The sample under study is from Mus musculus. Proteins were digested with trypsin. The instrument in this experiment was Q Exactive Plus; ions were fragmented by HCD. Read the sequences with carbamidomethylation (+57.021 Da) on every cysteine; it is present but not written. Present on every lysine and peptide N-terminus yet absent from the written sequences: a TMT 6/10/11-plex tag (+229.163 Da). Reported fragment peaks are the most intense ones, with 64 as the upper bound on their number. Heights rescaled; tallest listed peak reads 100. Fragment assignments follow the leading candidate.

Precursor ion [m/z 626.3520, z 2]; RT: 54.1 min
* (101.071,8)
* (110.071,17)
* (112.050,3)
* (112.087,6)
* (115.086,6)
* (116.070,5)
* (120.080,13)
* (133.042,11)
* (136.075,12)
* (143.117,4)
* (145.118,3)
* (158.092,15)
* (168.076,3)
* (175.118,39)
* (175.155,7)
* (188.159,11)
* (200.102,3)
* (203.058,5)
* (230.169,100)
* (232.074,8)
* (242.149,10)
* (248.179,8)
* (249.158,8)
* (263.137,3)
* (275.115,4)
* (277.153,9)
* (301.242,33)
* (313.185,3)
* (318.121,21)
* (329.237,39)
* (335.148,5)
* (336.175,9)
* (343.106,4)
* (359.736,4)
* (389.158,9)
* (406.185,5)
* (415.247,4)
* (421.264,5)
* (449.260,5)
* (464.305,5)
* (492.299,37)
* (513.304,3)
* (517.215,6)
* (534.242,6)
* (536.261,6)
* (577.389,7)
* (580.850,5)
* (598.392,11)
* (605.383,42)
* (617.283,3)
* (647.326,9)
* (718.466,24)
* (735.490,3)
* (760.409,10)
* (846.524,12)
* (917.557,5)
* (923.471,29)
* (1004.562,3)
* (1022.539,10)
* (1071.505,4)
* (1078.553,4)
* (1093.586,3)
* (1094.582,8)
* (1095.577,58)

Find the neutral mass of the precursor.
Evaluating 2 × (m/z − 1.00728) gives 1250.689 Da.

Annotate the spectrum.
ion	m/z
y1	175.118
y2	335.148
y3	406.185
y4	534.242
y5	647.326
y6	760.409
y7	923.471
b1	329.237
b2	492.299
b3	605.383
b4	718.466
b5	846.524
b6	917.557
y1-NH3	158.092
y2-NH3	318.121
y3-NH3	389.158
y4-NH3	517.215
a1	301.242
a2	464.305
a3	577.389
internal QA	200.102
internal AC	232.074
internal IQ	242.149
internal YI-CO	249.158
internal YI	277.153
internal IQA	313.185
Q immonium	101.071
R-NH3 immonium	112.087
C(cam) immonium	133.042
Y immonium	136.075
tag ion	230.169

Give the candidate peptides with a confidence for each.
VYIIQACR (confidence 99%)

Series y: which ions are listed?
y1, y2, y3, y4, y5, y6 and y7.

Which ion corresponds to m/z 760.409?
The signal at m/z 760.409 is annotated y6: the last 6 residues (IIQACR), charge 1+.